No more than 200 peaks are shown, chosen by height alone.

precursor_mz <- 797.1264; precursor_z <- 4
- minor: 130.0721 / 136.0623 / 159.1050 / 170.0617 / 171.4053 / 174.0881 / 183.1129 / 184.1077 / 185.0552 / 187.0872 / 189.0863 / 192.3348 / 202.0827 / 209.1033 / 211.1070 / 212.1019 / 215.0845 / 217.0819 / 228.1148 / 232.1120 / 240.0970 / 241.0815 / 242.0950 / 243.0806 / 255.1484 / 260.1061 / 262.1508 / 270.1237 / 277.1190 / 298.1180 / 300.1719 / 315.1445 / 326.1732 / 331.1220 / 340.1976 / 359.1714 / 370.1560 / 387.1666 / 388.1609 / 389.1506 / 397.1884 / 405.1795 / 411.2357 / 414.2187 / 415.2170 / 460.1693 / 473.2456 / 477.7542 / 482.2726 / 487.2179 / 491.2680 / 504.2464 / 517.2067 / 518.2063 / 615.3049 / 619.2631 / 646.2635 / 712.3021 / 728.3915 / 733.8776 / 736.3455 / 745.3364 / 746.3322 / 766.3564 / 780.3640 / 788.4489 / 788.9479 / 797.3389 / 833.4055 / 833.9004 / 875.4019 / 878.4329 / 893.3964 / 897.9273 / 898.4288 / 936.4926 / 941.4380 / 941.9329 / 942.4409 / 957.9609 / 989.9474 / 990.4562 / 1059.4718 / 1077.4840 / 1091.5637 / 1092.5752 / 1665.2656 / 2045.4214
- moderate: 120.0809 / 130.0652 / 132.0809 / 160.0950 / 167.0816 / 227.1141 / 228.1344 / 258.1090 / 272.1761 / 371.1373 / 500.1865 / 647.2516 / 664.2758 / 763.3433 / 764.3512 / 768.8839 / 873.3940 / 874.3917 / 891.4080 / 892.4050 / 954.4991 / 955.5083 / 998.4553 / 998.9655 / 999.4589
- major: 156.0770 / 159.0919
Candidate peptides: {"QMQEFVQWLNSEEAM[Oxidation]NLHPVEFAALAH": "secure"}
Mods: oxidation on M15 | Precursor mass error: +0.6 ppm | Bond coverage: 19 of 26 | Protein: Protein adenylyltransferase FICD (FICD, Q9BVA6) | Measured neutral mass: 3184.476 Da | Order not shown by the fragments: Q1-M2, A14-L17, P19-F22
Peak annotations: 120.08 (Imm-F), 156.08 (y1), 159.09 (Imm-W), 160.10 (Imm-W isotope), 174.09 (int. NS-CO), 189.09 (int. SE-CO), 202.08 (int. NS), 209.10 (y2-H2O), 217.08 (int. SE), 227.11 (y2), 228.11 (y2 isotope), 228.13 (int. VQ), 232.11 (a2), 240.10 (int. QE-H2O), 242.10 (b2-H2O), 243.08 (b2-NH3), 258.11 (int. QE), 260.11 (b2), 272.18 (int. WL-CO), 277.12 (int. EF), 300.17 (int. WL), 315.14 (int. QW), 326.17 (int. PVE), 331.12 (int. NSE), 340.20 (y3), 370.16 (b3-H2O), 371.14 (b3-NH3), 387.17 (int. QEF-H2O), 388.16 (b3), 389.15 (int. MQE), 405.18 (int. QEF), 411.24 (y4), 460.17 (int. NSEE), 477.75 (y9^2+), 482.27 (y5), 500.19 (b4-NH3), 504.25 (int. QEFV), 517.21 (b4), 646.26 (b5-H2O), 647.25 (b5-NH3), 664.28 (b5), 745.34 (b6-H2O), 763.34 (b6), 764.35 (b6 isotope), 768.88 (y14^2+), 833.41 (y15^2+), 833.90 (y15^2+ isotope), 873.39 (b7-H2O), 874.39 (b7-H2O isotope), 875.40 (b7-H2O 2nd isotope), 891.41 (b7), 892.41 (b7 isotope), 897.93 (y16^2+), 898.43 (y16^2+ isotope), 936.49 (y9-H2O), 941.44 (y17^2+), 941.93 (y17^2+ isotope), 942.44 (y17^2+ 2nd isotope), 954.50 (y9), 955.51 (y9 isotope), 989.95 (y18-NH3^2+), 990.46 (y18-NH3^2+ isotope), 998.46 (y18^2+), 998.97 (y18^2+ isotope), 999.46 (y18^2+ 2nd isotope), 1059.47 (b8-H2O), 1077.48 (b8), 1091.56 (y10), 1092.58 (y10 isotope)

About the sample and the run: The origin of the sample is Homo sapiens. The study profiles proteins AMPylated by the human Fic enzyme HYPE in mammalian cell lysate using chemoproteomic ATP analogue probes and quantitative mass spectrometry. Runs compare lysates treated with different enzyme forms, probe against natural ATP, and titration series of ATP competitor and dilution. Recorded for this sample: method: LC-MS/MS Q Exactive. Fragmentation used: HCD.